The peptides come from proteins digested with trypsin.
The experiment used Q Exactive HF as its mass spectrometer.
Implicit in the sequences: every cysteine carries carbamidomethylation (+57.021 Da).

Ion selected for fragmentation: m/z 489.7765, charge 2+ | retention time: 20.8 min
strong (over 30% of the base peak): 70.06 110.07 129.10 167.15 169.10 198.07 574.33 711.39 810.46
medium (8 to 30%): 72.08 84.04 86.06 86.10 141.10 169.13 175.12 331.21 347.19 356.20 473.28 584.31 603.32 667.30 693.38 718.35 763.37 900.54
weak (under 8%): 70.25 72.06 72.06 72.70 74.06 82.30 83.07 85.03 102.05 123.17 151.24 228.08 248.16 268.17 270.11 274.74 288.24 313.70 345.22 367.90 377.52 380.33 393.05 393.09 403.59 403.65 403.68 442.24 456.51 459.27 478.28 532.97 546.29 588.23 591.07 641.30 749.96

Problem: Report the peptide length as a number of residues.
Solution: A total of 9 residues.

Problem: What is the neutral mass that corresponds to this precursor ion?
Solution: The expression (m/z − 1.00728) × 2 evaluates to 977.538 Da.

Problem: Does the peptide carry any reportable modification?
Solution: No, none to report.

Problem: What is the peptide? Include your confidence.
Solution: APVHTQLGR (very strong)

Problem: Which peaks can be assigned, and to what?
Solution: 70.06 (imm. P), 72.08 (imm. V), 74.06 (imm. T), 84.04 (imm. Q-NH3), 86.10 (imm. L/I), 110.07 (imm. H), 141.10 (a2+), 169.10 (b2+), 175.12 (y1+), 268.17 (b3+), 345.22 (y3+), 347.19 (y6-H2O++), 356.20 (y6++), 473.28 (y4+), 574.33 (y5+), 693.38 (y6-H2O+), 711.39 (y6+), 810.46 (y7+)

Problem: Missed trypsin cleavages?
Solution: Zero.

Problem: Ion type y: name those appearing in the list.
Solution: y1, y3, y4, y5, y6 and y7.